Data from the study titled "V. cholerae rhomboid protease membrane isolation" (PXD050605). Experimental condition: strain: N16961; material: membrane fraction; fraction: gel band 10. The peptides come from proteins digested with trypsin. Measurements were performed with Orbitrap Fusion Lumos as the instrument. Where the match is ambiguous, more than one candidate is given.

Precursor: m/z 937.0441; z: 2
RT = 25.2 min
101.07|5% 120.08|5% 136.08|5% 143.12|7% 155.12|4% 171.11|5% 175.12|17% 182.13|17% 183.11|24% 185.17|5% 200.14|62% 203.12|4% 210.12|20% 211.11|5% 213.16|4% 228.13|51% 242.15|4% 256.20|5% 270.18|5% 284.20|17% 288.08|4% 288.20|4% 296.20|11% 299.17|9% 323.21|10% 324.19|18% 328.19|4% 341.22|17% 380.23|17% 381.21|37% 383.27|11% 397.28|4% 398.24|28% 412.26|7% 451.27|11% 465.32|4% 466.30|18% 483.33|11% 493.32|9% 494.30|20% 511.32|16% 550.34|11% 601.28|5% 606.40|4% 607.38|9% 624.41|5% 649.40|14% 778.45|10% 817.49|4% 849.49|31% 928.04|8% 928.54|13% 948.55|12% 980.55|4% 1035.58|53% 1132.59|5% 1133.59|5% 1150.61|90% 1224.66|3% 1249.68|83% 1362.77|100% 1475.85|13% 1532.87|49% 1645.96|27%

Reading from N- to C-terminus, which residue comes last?
That is arginine (R).

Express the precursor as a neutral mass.
1872.074 Da. Working: subtract the proton mass 1.00728 from the m/z, then multiply by 2.

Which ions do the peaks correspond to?
175.12 [y1+ +R], 288.20 [y2+ +L], 451.27 [y3+ +Y], 550.34 [y4+ +V], 649.40 [y5+ +V], 778.45 [y6+ +E], 849.49 [y7+ +A], 948.55 [y8+ +V], 1035.58 [y9+ +S], 1150.61 [y10+ +D], 1249.68 [y11+ +V], 1362.77 [y12+ +L], 1475.85 [y13+ +I], 1532.87 [y14+ +G], 1645.96 [y15+ +I], 228.13 [b2+ +QV], 341.22 [b3+ +I], 398.24 [b4+ +G], 511.32 [b5+ +I], 624.41 [b6+ +L], 1133.59 [y10-NH3+], 210.12 [b2-H2O+], 211.11 [b2-NH3+], 323.21 [b3-H2O+], 324.19 [b3-NH3+], 380.23 [b4-H2O+], 381.21 [b4-NH3+], 493.32 [b5-H2O+], 494.30 [b5-NH3+], 606.40 [b6-H2O+], 607.38 [b6-NH3+], 101.07 [a1+], 200.14 [a2+], 483.33 [a5+], 928.04 [precursor-H2O++], 928.54 [precursor-NH3++], 143.12 [internal IG-CO], 171.11 [internal IG], 185.17 [internal VI-CO], 213.16 [internal VI], 270.18 [internal VIG], 284.20 [internal IGI], 328.19 [internal LVD], 383.27 [internal VIGI], 397.28 [internal IGIL], 136.08 [immonium Y]

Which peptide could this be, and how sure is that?
QVIGILVDSVAEVVYLR (confident, 99%)

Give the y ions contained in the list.
y1, y2, y3, y4, y5, y6, y7, y8, y9, y10, y11, y12, y13, y14 and y15.